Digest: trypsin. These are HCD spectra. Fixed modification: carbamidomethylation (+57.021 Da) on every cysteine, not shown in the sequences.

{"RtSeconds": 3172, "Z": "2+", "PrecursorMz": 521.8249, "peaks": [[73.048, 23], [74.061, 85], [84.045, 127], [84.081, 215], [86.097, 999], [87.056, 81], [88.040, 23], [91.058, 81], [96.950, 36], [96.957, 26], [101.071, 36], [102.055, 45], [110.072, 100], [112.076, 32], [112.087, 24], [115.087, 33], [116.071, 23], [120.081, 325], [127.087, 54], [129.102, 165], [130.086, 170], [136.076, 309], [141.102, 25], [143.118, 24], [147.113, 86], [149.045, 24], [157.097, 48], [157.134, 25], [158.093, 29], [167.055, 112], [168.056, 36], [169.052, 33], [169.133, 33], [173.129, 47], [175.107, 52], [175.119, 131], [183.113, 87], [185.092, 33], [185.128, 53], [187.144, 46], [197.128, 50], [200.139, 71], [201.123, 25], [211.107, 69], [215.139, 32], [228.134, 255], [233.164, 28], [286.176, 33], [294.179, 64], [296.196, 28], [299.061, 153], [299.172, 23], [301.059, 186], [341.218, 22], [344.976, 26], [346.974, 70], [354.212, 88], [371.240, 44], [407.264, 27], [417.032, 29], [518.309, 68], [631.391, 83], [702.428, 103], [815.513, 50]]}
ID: LNIALFPVR (about even); else LNLALFPVR (about even)
Leucine and isoleucine cannot be told apart here.
Annotated peaks, taking the likeliest candidate:
86.10: Imm-L/I
87.06: Imm-N
112.09: Imm-R-NH3
120.08: Imm-F
157.13: int IA-CO
158.09: y(1)-NH3
169.13: int PV-CO
175.12: y(1)
185.13: int IA
197.13: int PV
200.14: a(2)
211.11: b(2)-NH3
228.13: b(2)
299.17: int NIA
341.22: b(3)
354.21: y(3)-NH3
371.24: y(3)
518.31: y(4)
631.39: y(5)
702.43: y(6)
815.51: y(7)